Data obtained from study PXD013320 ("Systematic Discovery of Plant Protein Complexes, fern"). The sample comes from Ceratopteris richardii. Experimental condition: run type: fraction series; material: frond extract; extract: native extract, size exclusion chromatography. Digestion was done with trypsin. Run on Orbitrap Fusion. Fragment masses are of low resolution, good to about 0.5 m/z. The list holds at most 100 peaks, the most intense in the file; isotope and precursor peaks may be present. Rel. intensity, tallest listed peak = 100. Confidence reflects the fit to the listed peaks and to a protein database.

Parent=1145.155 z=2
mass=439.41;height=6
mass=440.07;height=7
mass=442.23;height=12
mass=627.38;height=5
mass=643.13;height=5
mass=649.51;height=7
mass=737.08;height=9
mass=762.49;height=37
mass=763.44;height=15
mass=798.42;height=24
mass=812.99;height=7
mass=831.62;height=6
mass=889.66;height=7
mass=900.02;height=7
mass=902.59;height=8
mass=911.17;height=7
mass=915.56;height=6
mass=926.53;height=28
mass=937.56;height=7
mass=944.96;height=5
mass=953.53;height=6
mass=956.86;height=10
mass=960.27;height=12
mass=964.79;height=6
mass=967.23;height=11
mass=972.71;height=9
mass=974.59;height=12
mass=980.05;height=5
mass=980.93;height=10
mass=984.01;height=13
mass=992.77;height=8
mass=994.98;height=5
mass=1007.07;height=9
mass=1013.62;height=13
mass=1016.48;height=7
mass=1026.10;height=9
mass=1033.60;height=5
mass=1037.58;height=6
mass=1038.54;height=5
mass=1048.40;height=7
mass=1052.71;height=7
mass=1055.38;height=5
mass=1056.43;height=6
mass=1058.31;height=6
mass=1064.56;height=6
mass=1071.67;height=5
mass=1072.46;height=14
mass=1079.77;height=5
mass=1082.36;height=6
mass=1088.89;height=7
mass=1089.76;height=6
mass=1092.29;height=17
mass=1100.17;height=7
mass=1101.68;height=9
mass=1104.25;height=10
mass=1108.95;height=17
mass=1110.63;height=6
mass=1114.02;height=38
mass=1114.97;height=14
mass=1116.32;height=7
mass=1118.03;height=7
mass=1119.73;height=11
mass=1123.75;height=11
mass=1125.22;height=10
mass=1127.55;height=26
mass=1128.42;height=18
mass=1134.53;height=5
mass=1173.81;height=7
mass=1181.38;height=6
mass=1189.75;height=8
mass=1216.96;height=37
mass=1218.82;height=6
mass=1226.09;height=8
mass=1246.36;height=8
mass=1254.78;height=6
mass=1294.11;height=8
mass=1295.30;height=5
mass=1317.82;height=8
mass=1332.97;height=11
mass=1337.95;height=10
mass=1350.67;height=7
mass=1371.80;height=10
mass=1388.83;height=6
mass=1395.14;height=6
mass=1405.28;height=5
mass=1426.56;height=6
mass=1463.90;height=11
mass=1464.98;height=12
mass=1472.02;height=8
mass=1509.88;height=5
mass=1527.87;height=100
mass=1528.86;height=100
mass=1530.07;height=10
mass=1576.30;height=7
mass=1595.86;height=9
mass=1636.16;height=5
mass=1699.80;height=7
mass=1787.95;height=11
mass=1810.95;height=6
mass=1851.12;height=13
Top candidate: LPLDPLIPVIM(+15.99)VGPGTGLAPFR
Conf.: highly likely, 95%
Chemical formula: C108H177N25O27S; Theoretical neutral mass: 2288.2966 Da; Intensity explained: 20%; Bond coverage: 6 of 21; Organism: Ceratopteris richardii; Measured neutral mass: 2288.295 Da
Labelled peaks:
439.41 → b4
649.51 → b6
762.49 → b7
763.44 → b7+i
831.62 → a8
915.56 → y9
972.71 → y10
974.59 → y19-H2O^2
1317.82 → b12
1472.02 → b14
1509.88 → y15-H2O
1527.87 → y15
1851.12 → y18